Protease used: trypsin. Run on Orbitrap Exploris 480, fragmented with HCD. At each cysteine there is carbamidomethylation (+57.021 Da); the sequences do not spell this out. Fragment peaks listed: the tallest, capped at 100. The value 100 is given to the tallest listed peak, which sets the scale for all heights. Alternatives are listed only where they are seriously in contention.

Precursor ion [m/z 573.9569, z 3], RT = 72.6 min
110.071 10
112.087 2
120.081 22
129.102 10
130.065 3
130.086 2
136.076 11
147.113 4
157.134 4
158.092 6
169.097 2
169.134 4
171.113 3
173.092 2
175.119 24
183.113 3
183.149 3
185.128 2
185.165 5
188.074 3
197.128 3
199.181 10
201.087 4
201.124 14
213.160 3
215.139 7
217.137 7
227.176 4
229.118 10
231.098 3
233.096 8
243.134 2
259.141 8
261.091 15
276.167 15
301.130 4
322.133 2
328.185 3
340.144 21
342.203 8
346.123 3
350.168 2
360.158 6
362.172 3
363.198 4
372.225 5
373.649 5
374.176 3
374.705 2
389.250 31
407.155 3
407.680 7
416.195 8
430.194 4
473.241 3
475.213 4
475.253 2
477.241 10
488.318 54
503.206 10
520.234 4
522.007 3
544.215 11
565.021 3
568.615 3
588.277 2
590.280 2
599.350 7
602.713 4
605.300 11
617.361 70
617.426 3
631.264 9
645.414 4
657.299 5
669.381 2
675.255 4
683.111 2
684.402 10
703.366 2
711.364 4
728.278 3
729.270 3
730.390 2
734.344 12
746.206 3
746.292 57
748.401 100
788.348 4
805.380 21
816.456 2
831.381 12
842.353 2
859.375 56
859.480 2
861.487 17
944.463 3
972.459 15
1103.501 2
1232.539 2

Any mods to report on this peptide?
None to report.

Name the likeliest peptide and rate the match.
AMHYQDLIMEVLTR (confident, 99%)

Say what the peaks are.
748.401: y(6), 617.361: y(5), 746.292: b(6), 859.375: b(7), 488.318: y(4), 389.250: y(3), 175.119: y(1), 340.144: b(3), 861.487: y(7), 276.167: y(2), 972.459: b(8), 261.091: int(ME), 201.124: int(DL-28), 831.381: a(7), 136.076: Y immonium, 544.215: int(HYQD), 229.118: int(DL), 110.071: H immonium, 503.206: b(4), 631.264: b(5), 233.096: int(ME-28), 259.141: y(2)-17, 215.139: int(LT), 599.350: y(5)-18, 360.158: int(MEV), 158.092: y(1)-17, 185.165: int(VL-28), 373.649: b(6)^2, 372.225: y(3)-17, 657.299: b(11)-18^2, 301.130: int(HY), 475.213: a(4), 430.194: b(7)^2, 213.160: int(VL), 197.128: int(LT-18), 944.463: a(8), 473.241: int(DLIM), 729.270: b(6)-17, 728.278: b(6)-18, 407.155: int(YQD), 374.176: int(IME), 322.133: b(3)-18, 842.353: b(7)-17, 730.390: y(6)-18, 374.705: y(6)^2, 1103.501: b(9), 1232.539: b(10), 112.087: R-17 immonium
Likely co-fragmented peptide: LLDLVDFVAEQNSTR (3+), giving 227.176: b(2), 342.203: b(3), 363.198: y(3), 477.241: y(4), 605.300: y(5), 669.381: b(6), 734.344: y(6), 805.380: y(7)